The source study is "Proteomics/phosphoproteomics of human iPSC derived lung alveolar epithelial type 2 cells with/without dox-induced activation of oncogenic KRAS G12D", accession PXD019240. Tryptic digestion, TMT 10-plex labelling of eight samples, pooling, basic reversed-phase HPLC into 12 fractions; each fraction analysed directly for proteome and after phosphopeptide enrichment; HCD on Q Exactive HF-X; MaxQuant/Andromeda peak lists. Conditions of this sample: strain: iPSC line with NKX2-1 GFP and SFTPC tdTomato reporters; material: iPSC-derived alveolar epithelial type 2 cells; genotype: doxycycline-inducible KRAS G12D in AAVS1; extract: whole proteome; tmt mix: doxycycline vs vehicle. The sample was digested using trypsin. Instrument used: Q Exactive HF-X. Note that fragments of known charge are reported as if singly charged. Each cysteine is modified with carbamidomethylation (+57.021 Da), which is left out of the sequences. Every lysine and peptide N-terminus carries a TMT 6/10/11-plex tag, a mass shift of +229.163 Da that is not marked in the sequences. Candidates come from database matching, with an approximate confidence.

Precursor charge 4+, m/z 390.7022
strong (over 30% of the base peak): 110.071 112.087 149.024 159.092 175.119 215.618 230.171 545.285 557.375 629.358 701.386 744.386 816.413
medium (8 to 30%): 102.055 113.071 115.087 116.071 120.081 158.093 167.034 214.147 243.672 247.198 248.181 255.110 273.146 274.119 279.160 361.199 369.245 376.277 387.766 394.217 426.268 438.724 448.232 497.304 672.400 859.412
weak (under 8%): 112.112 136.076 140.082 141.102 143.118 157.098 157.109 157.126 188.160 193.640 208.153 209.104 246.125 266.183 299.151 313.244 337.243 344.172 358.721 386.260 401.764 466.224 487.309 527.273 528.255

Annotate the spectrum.
imm R-NH3	112.087
y1-H2O	157.109
y1-NH3	158.093
imm W	159.092
y1	175.119
b1^2	193.640
tag ion	230.171
int. SW-CO	246.125
y4^2	273.146
int. SW	274.119
y2-NH3	344.172
y2	361.199
b2-NH3	426.268
y3	448.232
y7^2	466.224
b3-NH3	497.304
y4-H2O	527.273
y4-NH3	528.255
y4	545.285
b4	629.358
y5	701.386
b5	744.386
y6	816.413
b6	859.412

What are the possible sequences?
RGADDDRPSWR
ID confidence: 0.99

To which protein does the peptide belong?
Eukaryotic translation initiation factor 3 subunit A (EIF3A, Q14152), residues 980 to 990.

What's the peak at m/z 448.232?
The identity of the m/z 448.232 peak is y3: the last 3 residues (SWR), charge 1+.